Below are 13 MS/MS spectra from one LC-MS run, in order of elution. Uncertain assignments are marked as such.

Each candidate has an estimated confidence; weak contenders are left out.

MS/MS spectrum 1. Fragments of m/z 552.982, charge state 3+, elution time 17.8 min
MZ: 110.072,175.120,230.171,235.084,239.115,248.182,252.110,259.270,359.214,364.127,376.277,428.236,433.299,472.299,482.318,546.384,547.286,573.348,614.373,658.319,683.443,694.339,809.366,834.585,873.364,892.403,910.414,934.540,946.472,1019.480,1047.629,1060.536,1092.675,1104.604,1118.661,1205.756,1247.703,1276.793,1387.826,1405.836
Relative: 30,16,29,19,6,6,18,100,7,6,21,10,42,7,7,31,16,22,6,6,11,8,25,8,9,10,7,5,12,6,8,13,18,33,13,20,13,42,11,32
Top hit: NHEALEETK[+229.1629]K[+229.1629] [very strong]
Formula: C66[13C]8H123N17[15N]2O23
What each peak is:
110.072	H immonium
230.171	whole tag
235.084	b2-NH3
252.110	b2
364.127	b3-NH3
376.277	y1
482.318	y4++
834.585	y3
1092.675	y5
1205.756	y6
1276.793	y7
1387.826	y8-H2O
1405.836	y8

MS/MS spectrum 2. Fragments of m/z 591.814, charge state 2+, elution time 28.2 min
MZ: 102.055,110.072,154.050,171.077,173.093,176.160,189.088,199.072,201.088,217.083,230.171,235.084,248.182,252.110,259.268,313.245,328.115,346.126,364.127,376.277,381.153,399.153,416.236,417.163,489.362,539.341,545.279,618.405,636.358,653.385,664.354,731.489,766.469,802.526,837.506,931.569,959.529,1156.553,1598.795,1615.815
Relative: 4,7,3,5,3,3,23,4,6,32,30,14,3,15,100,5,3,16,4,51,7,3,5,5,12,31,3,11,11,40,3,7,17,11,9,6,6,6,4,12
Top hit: SEEALNYK[+229.1629] [very strong]
Formula: C49[13C]4H84N11[15N]O18
What each peak is:
102.055	E immonium
173.093	internal-EA-CO
189.088	a2
199.072	b2-H2O
201.088	internal-EA
217.083	b2
230.171	whole tag
328.115	b3-H2O
346.126	b3
376.277	y1
399.153	b4-H2O
417.163	b4
539.341	y2
636.358	y3-NH3
653.385	y3
766.469	y4
837.506	y5

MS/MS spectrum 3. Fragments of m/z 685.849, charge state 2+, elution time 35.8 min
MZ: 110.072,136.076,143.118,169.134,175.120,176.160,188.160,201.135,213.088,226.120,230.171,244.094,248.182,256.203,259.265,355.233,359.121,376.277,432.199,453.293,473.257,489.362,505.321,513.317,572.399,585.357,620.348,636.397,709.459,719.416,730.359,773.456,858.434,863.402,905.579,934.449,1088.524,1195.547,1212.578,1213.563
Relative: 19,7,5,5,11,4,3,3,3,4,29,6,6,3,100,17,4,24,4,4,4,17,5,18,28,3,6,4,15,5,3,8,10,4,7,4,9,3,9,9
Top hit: [+229.1629]-ENEQFGYVR [moderate]
What each peak is:
136.076	Y immonium
175.120	y1
230.171	whole tag
473.257	b2
730.359	b4
934.449	b6

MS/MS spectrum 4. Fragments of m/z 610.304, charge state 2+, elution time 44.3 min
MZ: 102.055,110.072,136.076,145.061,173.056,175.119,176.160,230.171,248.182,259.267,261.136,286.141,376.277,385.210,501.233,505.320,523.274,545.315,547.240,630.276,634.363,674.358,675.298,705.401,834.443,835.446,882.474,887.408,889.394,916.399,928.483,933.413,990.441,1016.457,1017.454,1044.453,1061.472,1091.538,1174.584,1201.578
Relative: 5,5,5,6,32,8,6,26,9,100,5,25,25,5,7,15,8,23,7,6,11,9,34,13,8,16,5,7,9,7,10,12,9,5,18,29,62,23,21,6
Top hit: unidentified

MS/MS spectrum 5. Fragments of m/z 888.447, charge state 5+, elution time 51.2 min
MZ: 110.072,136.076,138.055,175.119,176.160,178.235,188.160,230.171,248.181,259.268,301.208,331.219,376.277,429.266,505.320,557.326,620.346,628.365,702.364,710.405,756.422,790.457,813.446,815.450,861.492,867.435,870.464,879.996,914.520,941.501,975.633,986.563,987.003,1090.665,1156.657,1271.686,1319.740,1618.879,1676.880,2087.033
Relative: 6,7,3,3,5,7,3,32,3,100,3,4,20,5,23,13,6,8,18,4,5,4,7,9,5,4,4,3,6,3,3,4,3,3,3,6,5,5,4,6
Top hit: [+229.1629]-AQQAQGGANAEGK[+229.1629]ADDN[+0.9840]VVDAEYEEVNDDQNK[+229.1629]K[+229.1629] [very weak]; [+229.1629]-AQQAQGGAN[+0.9840]AEGK[+229.1629]ADDNVVDAEYEEVNDDQNK[+229.1629]K[+229.1629] [very weak]; [+229.1629]-AQQAQGGANAEGK[+229.1629]ADDNVVDAEYEEVNDDQNK[+229.1629]K[+229.1629] via the M+1 peak [very weak]
What each peak is, assuming the first:
136.076	Y immonium
230.171	whole tag
301.208	b1
376.277	y1
429.266	b2
557.326	b3
628.365	b4
756.422	b5
813.446	b6
870.464	b7
941.501	b8
975.633	y4
1090.665	y5
1319.740	y7
1676.880	y10

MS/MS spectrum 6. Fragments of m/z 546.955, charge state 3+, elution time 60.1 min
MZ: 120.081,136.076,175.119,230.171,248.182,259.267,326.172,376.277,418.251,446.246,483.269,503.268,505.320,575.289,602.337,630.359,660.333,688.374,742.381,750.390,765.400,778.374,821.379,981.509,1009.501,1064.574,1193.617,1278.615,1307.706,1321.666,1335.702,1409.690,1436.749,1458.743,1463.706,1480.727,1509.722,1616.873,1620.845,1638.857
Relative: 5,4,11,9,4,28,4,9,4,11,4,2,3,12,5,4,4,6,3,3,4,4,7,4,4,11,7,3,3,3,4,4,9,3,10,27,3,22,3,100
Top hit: [+229.1629]-SEELIGEVVQER with a sodium ion in place of a proton (+21.982 Da); the site is not settled [strong]
What each peak is:
175.119	y1
230.171	whole tag
418.251	a2
446.246	b2
575.289	b3
630.359	y5
688.374	b4
821.379	y7-NH3
981.509	a7
1009.501	b7
1064.574	y9
1193.617	y10
1307.706	a10
1335.702	b10
1638.857	prec

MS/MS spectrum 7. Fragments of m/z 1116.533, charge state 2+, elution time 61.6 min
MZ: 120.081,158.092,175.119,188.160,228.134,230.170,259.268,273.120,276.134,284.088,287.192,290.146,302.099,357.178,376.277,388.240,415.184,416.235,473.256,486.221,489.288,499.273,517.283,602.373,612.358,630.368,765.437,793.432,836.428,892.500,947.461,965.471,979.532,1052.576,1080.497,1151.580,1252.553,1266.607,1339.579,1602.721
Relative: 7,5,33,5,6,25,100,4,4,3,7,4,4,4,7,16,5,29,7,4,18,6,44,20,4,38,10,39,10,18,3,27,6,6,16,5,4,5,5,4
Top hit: [+229.1629]-GETIYVSGDDESFQIADR via the M+1 peak [very strong]
Formula: C93[13C]4H148N23[15N]O36
What each peak is:
120.081	F immonium
158.092	y1-NH3
175.119	y1
230.170	whole tag
273.120	y2-NH3
276.134	internal-FQ
287.192	b1
290.146	y2
388.240	a2
416.235	b2
489.288	a3
499.273	b3-H2O
517.283	b3
602.373	a4
612.358	b4-H2O
630.368	b4
765.437	a5
793.432	b5
836.428	y7
892.500	b6
947.461	y8-H2O
965.471	y8
979.532	b7
1080.497	y9
1151.580	b9
1252.553	y11
1266.607	b10
1339.579	y12

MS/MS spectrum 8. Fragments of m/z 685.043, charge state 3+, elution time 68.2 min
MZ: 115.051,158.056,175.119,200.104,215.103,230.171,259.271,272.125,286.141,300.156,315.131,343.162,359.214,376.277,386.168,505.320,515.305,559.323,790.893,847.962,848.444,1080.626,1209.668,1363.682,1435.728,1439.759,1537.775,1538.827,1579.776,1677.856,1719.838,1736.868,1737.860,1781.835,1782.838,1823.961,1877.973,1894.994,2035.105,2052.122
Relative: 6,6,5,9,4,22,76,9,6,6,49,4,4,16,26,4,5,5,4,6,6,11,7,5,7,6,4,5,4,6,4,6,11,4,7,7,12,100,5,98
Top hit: [+229.1629]-EGVVTEEVVQNIEK[+229.1629] with a sodium ion in place of a proton (+21.982 Da); the site is not settled [weak]
What each peak is:
230.171	whole tag
359.214	b1
376.277	y1
505.320	y2
515.305	b3
847.962	y13++
1209.668	y8
1435.728	b11
1439.759	y10
1538.827	y11
1677.856	b13

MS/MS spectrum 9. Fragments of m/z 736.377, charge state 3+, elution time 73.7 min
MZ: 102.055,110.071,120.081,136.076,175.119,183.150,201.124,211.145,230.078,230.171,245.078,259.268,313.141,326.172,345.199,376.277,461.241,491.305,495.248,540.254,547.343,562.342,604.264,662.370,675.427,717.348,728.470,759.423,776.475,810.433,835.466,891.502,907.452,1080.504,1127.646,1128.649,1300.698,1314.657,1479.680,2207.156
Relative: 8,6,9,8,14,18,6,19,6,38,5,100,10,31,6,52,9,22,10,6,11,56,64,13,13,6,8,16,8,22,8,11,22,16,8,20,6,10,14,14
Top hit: [+229.1629]-DYQRN[+0.9840]GDGGGIDLLEVVR via the M+1 peak [weak]
What each peak is:
102.055	E immonium
136.076	Y immonium
175.119	y1
230.171	whole tag
345.199	b1
540.254	b7++
728.470	y6
907.452	b5
1127.646	y11
1128.649	y11 isotope

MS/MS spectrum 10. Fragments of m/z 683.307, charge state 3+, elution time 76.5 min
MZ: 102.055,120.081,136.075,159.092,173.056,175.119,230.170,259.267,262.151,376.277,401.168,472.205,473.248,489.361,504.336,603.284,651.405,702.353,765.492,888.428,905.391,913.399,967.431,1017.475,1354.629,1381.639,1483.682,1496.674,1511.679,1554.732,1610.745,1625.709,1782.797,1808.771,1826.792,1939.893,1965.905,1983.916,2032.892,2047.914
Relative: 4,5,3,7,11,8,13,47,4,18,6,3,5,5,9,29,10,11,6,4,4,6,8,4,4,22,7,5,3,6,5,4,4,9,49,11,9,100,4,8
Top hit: [+229.1629]-EEDVWETLEEAGM[+15.9949]SR, carrying a sodium ion in place of a proton (+21.982 Da) at an undetermined site [weak]
What each peak is:
102.055	E immonium
159.092	W immonium
175.119	y1
230.170	whole tag
262.151	y2
473.248	y5-CH4SO
603.284	b3
702.353	b4
888.428	b5
1017.475	b6
1381.639	y12-CH4SO
1483.682	a10
1496.674	y13-CH4SO
1511.679	b10
1625.709	y14-CH4SO
2047.914	prec

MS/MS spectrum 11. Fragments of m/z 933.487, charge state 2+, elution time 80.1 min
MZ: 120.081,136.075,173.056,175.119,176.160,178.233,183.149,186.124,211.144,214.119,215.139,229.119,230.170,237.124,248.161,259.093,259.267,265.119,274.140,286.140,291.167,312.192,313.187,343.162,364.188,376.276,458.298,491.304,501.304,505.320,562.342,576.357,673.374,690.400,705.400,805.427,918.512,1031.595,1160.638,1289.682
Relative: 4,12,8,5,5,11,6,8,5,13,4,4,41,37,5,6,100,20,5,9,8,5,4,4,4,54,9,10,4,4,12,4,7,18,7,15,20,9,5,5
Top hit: TYVNVEEILDQADK[+229.1629] [very strong]
Formula: C79[13C]4H133N18[15N]O29
What each peak is:
136.075	Y immonium
186.124	internal-VN-CO
214.119	internal-VN
229.119	internal-VE
230.170	whole tag
237.124	a2
259.093	internal-EE
265.119	b2
313.187	internal-VNV
343.162	internal-NVE
364.188	b3
376.276	y1
491.304	y2
562.342	y3
673.374	y4-NH3
690.400	y4
805.427	y5
918.512	y6
1031.595	y7
1160.638	y8
1289.682	y9

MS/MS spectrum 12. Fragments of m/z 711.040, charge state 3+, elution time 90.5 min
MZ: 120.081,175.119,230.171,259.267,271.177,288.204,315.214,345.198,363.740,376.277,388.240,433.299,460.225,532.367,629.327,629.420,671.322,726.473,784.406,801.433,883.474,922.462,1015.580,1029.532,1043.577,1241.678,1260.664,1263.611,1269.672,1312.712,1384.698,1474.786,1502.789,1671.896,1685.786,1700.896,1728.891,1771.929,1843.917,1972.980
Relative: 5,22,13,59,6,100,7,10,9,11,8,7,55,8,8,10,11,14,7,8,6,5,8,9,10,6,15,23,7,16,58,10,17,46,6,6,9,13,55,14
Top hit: [+229.1629]-DDPNLVILEIEPEDIR with a sodium ion in place of a proton (+21.982 Da); the site is not settled [strong]
What each peak is:
175.119	y1
230.171	whole tag
271.177	y2-NH3
288.204	y2
345.198	b1
460.225	b2
629.327	y5
671.322	b4
784.406	b5
883.474	b6
1260.664	b9
1502.789	b11
1671.896	y14
1700.896	a13
1728.891	b13
1843.917	b14

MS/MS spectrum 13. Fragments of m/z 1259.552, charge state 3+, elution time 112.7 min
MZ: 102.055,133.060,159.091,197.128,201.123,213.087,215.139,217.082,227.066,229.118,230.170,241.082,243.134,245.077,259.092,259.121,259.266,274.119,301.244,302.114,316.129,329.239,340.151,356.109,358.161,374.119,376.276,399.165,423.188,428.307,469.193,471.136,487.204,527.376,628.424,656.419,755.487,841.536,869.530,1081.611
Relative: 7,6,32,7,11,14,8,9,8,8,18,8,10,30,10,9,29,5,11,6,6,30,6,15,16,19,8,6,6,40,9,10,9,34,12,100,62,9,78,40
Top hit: [+229.1629]-VVVEVNPDWEEDDEEDWEDELDEELEDIN [strong]
Formula: C159[13C]4H235N34[15N]O68
What each peak is:
102.055	E immonium
133.060	y1
159.091	W immonium
213.087	internal-PD
215.139	internal-EL-CO
217.082	internal-ED-CO
227.066	internal-ED-H2O
229.118	y2-NH3
230.170	whole tag
241.082	internal-EE-H2O
243.134	internal-EL
245.077	internal-ED
259.092	internal-EE
274.119	internal-DW-CO
301.244	a1
302.114	internal-DW
316.129	internal-WE
329.239	b1
340.151	internal-DEL-H2O
356.109	internal-EED-H2O
358.161	internal-DEL
374.119	internal-EED
399.165	internal-PDW
428.307	b2
487.204	internal-EDEL
527.376	b3
628.424	a4
656.419	b4
755.487	b5
841.536	a6
869.530	b6
1081.611	b8

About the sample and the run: The biological material was derived from Bacillus subtilis PY79. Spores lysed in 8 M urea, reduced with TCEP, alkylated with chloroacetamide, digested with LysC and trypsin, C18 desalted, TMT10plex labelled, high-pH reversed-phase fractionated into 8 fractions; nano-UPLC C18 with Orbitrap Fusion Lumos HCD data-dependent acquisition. The sample was digested using trypsin.